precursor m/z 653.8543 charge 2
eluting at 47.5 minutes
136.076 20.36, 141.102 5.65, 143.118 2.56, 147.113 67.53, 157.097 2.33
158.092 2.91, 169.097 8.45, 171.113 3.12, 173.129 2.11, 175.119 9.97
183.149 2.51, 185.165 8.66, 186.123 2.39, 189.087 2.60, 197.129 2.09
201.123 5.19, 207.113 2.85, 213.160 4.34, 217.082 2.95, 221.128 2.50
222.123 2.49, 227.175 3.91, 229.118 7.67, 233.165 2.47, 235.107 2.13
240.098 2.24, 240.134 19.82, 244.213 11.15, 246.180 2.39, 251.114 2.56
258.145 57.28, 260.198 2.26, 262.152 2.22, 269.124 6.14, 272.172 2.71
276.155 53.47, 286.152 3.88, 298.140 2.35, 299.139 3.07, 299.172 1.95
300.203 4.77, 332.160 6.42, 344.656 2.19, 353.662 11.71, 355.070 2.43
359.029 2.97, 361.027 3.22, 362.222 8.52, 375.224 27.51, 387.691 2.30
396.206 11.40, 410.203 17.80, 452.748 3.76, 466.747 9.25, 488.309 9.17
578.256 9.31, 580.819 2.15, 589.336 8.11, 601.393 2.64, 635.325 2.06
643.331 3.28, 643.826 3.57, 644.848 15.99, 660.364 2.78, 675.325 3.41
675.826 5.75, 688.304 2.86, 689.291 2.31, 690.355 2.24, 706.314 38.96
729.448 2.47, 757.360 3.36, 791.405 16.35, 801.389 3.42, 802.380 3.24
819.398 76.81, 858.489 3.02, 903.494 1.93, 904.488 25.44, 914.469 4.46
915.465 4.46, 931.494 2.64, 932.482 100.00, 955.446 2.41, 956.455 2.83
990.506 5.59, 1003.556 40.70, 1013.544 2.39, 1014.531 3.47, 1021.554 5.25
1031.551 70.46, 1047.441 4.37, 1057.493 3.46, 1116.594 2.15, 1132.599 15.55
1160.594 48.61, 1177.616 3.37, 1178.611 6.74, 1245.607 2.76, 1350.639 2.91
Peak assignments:
* 147.113 = y1
* 276.155 = y2
* 375.224 = y3
* 488.309 = y4
* 601.393 = y5
* 729.448 = y6
* 858.489 = y7
* 1021.554 = y8
* 589.336 = y9²⁺
* 286.152 = b2
* 578.256 = b4
* 706.314 = b5
* 353.662 = b5²⁺
* 819.398 = b6
* 410.203 = b6²⁺
* 932.482 = b7
* 466.747 = b7²⁺
* 1031.551 = b8
* 1160.594 = b9
* 258.145 = y2-H2O
* 580.819 = y9-NH3²⁺
* 269.124 = b2-NH3
* 688.304 = b5-H2O
* 689.291 = b5-NH3
* 344.656 = b5-H2O²⁺
* 801.389 = b6-H2O
* 802.380 = b6-NH3
* 914.469 = b7-H2O
* 915.465 = b7-NH3
* 1013.544 = b8-H2O
* 1014.531 = b8-NH3
* 791.405 = a6
* 904.488 = a7
* 1003.556 = a8
* 1132.599 = a9
* 644.848 = p-H2O²⁺
* 185.165 = int(LV-CO)
* 201.123 = int(VE-CO)
* 213.160 = int(LV)
* 227.175 = int(LL)
* 229.118 = int(VE)
* 136.076 = immonium Y
Matches:
  ERYEQLLVEK (confident)
Precursor mass error: +0.9 ppm; Share of listed intensity explained: 78%; Precursor neutral mass: 1305.694 Da

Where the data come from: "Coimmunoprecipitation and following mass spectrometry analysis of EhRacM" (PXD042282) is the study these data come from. organism=Entamoeba histolytica HM-1:IMSS. Sample conditions: strain: HM-1:IMSS; material: trophozoites; genotype: HA-EhRacM overexpression; treatment: DSP crosslinking; medium: BIS medium; extract: anti-HA co-immunoprecipitation eluate. Digestion protease: trypsin. Note that the instrument was Orbitrap Fusion Lumos.